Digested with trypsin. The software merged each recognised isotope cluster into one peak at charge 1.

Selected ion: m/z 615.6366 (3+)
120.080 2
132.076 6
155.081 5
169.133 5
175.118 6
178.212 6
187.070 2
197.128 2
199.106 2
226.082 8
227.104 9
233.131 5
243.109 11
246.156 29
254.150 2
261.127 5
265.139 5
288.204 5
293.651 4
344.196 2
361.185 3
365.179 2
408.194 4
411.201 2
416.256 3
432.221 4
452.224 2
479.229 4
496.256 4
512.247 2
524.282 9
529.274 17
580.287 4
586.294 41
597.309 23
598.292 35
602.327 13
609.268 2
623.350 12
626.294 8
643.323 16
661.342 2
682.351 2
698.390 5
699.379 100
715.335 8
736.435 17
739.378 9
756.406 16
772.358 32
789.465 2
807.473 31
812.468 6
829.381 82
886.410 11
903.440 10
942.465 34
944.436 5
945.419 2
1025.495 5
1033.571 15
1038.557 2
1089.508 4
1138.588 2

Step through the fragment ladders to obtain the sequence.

The precursor sits at m/z 615.6366 with charge 3+, so the neutral mass is 1843.888 Da.

y series read C-terminus first; origin at water plus a proton (19.018):
y1 175.118: +156.100 = R
y2 246.156: +71.038 = A
y3 361.185: +115.029 = D
y4 432.221: +71.036 = A
y5 529.274: +97.053 = P
y6 586.294: +57.020 = G
y7 715.335: +129.041 = E
y8 772.358: +57.023 = G
y9 829.381: +57.023 = G
y10 942.465: +113.084 = L/I
y11 1089.508: +147.043 = M(+15.99)
Mass difference, last y ion to MH+: 755.39 = a gap (residues unknown)

From a start of one proton (1.007), the b ions read from the N-terminal end:
b2 243.109: +242.102 = a gap that may be N + Q (this step gives no order)
b 496.256: +253.147 = a gap that may be P + R (this step gives no order)
b 643.323: +147.067 = F
b 756.406: +113.083 = L/I
b 903.440: +147.034 = M(+15.99)

Sequence with mass gaps: [242.102][253.147]FLM[Oxidation]LGGEGPADAR. Mass does not tell L from I, so L stands for either.

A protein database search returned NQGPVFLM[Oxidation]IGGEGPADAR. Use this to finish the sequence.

The gap of 242.102 is NQ, calculated 242.102.
The gap of 253.147 is GPV, calculated 253.143.
Total: 1843.889 Da calculated, 1843.888 Da from the precursor.

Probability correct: 99%
Ion assignments: y9 (829.381), y6 (586.294), y10 (942.465), y8 (772.358), y2 (246.156), y5 (529.274), b7 (756.406), b6 (643.323), b2 (243.109), b8-NH3 (886.410), b8 (903.440), b7-NH3 (739.378), y7 (715.335), b2-NH3 (226.082), b6-NH3 (626.294), y1 (175.118), int(LM[Oxidation]) (261.127), int(PV-CO) (169.133), y5++ (265.139), int(GP) (155.081), int(LM[Oxidation]-CO) (233.131), y11 (1089.508), b5 (496.256), b5-NH3 (479.229), int(FLM[Oxidation]) (408.194), y4 (432.221), y6++ (293.651), y3 (361.185), imm(F) (120.080), y5-NH3 (512.247), int(GE) (187.070), y12-CH4SO (1138.588), int(PVF) (344.196), int(PV) (197.128), int(GPV) (254.150)